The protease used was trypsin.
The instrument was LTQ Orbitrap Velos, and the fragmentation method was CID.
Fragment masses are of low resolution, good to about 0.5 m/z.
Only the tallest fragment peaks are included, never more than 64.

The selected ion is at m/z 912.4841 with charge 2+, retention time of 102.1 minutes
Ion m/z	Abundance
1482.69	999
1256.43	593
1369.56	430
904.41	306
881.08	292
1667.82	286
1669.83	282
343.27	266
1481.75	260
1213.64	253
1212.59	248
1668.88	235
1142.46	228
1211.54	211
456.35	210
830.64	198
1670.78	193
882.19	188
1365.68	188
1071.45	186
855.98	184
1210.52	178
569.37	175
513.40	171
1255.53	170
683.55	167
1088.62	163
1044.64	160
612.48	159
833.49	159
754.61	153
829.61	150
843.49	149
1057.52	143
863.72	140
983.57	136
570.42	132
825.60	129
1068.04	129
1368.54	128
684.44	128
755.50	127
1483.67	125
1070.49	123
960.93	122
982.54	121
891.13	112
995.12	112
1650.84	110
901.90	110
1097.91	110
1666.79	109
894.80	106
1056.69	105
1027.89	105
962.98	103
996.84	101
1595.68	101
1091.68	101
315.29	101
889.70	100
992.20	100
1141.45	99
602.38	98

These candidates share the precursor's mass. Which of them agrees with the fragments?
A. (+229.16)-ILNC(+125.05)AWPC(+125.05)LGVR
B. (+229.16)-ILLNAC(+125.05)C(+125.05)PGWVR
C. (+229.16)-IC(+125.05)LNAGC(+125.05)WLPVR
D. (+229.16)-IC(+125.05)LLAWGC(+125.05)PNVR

Result: B, (+229.16)-ILLNAC(+125.05)C(+125.05)PGWVR.

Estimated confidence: confident
What each peak is: 315.29 is a1; 343.27 is b1; 456.35 is b2; 569.37 is b3; 683.55 is b4; 754.61 is b5; 904.41 is p-NH3^2; 982.54 is b6; 1070.49 is y7; 1141.45 is y8; 1210.52 is b7; 1255.53 is y9; 1368.54 is y10; 1481.75 is y11